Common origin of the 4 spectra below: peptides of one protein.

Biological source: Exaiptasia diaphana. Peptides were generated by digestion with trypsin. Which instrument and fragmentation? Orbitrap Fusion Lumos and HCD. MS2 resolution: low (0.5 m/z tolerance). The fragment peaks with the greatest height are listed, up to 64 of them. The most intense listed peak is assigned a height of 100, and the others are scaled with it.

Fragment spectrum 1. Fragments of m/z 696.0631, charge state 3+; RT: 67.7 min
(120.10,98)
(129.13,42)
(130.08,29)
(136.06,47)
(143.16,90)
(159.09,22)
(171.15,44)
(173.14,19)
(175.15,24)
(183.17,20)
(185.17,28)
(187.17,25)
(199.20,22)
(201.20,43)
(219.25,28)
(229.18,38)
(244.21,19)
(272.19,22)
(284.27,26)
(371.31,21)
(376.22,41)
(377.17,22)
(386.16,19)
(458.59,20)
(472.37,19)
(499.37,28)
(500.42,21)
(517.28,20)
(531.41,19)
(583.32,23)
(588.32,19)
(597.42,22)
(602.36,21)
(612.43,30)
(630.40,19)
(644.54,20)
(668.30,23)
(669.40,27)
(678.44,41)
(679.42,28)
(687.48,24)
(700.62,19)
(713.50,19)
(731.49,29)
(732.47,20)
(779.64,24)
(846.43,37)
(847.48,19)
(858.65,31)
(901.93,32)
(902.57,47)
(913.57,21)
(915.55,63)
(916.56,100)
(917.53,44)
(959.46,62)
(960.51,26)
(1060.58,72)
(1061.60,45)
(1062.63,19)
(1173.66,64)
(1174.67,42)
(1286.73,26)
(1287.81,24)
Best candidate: GILSGTSALLLTLDEAEVRK (99%)
Fragment assignments: 129.13 [y1-H2O] | 143.16 [a2] | 171.15 [b2] | 284.27 [b3] | 371.31 [b4] | 531.41 [y4] | 588.32 [a7] | 602.36 [y5] | 669.40 [b8-H2O or b14-H2O++] | 678.44 [b14++] | 687.48 [b8] | 700.62 [y12++] | 713.50 [y6-H2O] | 731.49 [y6] | 779.64 [y14++] | 846.43 [y7] | 847.48 [y7 iso1] | 858.65 [y16++] | 901.93 [y17++] | 913.57 [b10] | 959.46 [y8] | 960.51 [y8 iso1] | 1060.58 [y9] | 1061.60 [y9 iso1] | 1173.66 [y10] | 1174.67 [y10 iso1] | 1286.73 [y11] | 1287.81 [y11 iso1]

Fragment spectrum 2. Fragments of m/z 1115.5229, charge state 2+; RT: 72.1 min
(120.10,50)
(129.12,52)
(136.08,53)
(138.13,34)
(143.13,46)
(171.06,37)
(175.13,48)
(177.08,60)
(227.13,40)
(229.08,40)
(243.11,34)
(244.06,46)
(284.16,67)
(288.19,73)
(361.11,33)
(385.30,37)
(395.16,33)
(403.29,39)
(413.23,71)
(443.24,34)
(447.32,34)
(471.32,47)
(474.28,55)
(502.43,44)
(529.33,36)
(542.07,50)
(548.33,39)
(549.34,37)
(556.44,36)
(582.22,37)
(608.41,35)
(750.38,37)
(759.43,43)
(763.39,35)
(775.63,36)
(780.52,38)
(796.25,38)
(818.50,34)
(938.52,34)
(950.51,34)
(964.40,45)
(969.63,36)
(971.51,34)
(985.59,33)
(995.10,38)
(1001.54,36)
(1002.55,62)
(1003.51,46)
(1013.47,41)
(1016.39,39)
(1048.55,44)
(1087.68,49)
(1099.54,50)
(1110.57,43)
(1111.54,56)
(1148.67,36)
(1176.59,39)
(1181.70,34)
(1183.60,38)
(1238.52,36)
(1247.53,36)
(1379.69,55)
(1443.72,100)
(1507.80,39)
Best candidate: GLLEYFPVAEM(ox)VDEM(ox)ADLR (99%)
Fragment assignments: 120.10 [immonium F] | 136.08 [immonium Y] | 143.13 [a2] | 171.06 [b2] | 175.13 [y1] | 284.16 [b3] | 288.19 [y2] | 403.29 [y3] | 413.23 [b4] | 474.28 [y4] | 556.44 [y9++] | 750.38 [y6] | 964.40 [y8] | 1111.54 [y9] | 1507.80 [y13]

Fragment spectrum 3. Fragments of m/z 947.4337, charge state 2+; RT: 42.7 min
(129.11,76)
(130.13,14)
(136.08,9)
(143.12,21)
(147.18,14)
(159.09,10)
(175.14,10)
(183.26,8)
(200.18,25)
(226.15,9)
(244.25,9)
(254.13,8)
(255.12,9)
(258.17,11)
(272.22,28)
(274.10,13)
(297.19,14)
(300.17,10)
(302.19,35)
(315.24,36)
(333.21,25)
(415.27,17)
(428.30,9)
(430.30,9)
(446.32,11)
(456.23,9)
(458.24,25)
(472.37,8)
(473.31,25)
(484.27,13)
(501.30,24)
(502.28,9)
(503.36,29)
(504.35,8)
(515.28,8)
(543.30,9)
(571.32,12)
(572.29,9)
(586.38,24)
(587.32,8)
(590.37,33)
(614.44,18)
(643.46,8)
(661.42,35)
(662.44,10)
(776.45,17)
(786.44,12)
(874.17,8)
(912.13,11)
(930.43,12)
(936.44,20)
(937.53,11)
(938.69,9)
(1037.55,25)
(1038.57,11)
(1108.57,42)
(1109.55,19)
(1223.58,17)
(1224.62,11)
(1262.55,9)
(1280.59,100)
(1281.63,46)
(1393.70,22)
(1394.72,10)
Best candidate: AKDWIGDATC(cam)DASGLGEK (99%)
Fragment assignments: 129.11 [y1-H2O] | 147.18 [y1] | 159.09 [immonium W] | 183.26 [b2-NH3] | 200.18 [b2] | 258.17 [y2-H2O] | 297.19 [b3-H2O] | 315.24 [b3] | 333.21 [y3] | 428.30 [y4-H2O] | 446.32 [y4] | 473.31 [a4] | 484.27 [b4-NH3] | 501.30 [b4] | 502.28 [b4 iso1] | 503.36 [y5] | 504.35 [y5 iso1] | 586.38 [a5] | 590.37 [y6] | 614.44 [b5] | 661.42 [y7] | 662.44 [y7 iso1] | 776.45 [y8] | 786.44 [b7] | 912.13 [y17++] | 936.44 [y9] | 937.53 [y9 iso1] | 1037.55 [y10] | 1038.57 [y10 iso1] | 1108.57 [y11] | 1109.55 [y11 iso1] | 1223.58 [y12] | 1224.62 [y12 iso1] | 1280.59 [y13] | 1281.63 [y13 iso1] | 1393.70 [y14] | 1394.72 [y14 iso1]

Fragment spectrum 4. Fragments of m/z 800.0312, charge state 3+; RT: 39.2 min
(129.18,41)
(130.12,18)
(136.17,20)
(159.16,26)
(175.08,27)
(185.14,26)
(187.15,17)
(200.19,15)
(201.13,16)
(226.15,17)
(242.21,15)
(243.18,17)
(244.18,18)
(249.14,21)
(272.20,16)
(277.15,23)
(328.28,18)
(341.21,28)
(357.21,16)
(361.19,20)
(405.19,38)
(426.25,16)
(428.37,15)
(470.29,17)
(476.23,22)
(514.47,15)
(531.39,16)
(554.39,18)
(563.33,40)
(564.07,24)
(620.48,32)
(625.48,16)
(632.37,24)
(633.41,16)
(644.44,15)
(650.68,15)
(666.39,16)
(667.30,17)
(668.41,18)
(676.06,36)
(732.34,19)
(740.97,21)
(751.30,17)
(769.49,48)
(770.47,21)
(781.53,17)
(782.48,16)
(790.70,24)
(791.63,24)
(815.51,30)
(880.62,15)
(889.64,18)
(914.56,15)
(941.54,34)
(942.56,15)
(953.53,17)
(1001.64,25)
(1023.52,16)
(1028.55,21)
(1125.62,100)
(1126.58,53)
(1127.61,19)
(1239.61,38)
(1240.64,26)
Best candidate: M(ox)EQAQQWLQNPSGDHTGIGER (99%)
Fragment assignments: 159.16 [immonium W] | 175.08 [y1] | 249.14 [a2] | 277.15 [b2] | 361.19 [y3] | 405.19 [b3] | 476.23 [b4] | 531.39 [y5] | 563.33 [y11++] | 620.48 [y12++] | 632.37 [y6] | 732.34 [b6] | 740.97 [y14++] | 769.49 [y7] | 770.47 [y7 iso1] | 815.51 [b14++] | 941.54 [y9] | 942.56 [y9 iso1] | 1028.55 [y10] | 1125.62 [y11] | 1126.58 [y11 iso1] | 1239.61 [y12] | 1240.64 [y12 iso1]

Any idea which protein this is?
Vinculin (A0A913WQC0).

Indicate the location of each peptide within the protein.
GILSGTSALLLTLDEAEVRK (113-132), GLLEYFPVAEMVDEMADLR (139-157), AKDWIGDATCDASGLGEK (276-293), MEQAQQWLQNPSGDHTGIGER (386-406).

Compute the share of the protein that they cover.
Coverage 9% (78/868 residues).